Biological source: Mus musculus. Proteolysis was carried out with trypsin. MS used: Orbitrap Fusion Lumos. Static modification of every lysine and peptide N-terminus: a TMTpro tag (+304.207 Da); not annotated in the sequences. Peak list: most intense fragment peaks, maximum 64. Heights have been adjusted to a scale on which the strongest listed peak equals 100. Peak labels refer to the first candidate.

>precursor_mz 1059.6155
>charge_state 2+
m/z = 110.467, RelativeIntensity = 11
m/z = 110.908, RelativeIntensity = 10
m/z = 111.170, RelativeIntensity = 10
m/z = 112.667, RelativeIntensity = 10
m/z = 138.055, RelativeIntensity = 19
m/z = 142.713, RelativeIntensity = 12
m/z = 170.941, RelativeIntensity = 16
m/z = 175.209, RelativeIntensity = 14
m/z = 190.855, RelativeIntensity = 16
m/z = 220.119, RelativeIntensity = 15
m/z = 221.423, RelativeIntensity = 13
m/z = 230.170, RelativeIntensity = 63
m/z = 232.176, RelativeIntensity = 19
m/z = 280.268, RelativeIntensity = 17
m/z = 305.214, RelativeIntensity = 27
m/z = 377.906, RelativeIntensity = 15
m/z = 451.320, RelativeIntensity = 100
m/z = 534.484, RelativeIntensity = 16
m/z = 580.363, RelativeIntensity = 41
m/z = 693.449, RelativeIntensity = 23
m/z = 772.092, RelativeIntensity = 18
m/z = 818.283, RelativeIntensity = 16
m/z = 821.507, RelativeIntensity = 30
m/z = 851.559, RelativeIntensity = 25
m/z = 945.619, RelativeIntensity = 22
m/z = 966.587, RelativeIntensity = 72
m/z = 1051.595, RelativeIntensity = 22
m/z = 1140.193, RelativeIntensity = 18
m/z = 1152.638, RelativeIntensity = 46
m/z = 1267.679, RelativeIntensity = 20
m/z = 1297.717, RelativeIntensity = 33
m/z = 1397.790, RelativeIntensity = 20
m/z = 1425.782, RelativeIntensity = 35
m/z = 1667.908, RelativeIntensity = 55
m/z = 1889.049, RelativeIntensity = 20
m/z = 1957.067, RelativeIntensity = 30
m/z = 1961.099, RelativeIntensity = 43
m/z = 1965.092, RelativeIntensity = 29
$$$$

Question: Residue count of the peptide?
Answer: Peptide length = 10 residues.

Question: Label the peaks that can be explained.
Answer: {"451.32": "y1 +K", "580.36": "y2 +E", "693.45": "y3 +L", "821.51": "y4 +Q", "1051.60": "y6 +TE", "1152.64": "y7 +T", "1267.68": "y8 +D", "851.56": "b2 +NK", "966.59": "b3 +D", "1297.72": "b6 +TTE", "1425.78": "b7 +Q", "1667.91": "b9 +LE", "1397.79": "a7", "305.21": "cleaved tag"}

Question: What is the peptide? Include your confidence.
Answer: NKDTTEQLEK (prob. 99%)